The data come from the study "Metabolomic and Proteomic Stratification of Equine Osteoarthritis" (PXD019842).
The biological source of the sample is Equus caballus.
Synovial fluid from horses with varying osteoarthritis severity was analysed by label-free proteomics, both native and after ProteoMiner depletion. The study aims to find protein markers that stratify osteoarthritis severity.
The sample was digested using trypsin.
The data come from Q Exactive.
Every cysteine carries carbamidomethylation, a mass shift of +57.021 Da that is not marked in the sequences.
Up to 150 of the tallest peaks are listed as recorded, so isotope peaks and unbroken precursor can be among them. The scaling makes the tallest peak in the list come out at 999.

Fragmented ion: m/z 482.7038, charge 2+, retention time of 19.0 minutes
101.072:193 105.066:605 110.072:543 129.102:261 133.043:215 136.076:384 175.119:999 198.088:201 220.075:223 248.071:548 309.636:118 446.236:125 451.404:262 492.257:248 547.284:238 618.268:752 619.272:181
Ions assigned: imm(C(cam)) at 133.043 | y_1 at 175.119 | a_2 at 220.075 | b_2 at 248.071 | y_5++ at 309.636 | y_5 at 618.268 | y_5 M+1 at 619.272
Suggested sequence: SCVPCADR
ID confidence: 0.65
Other candidates: n/a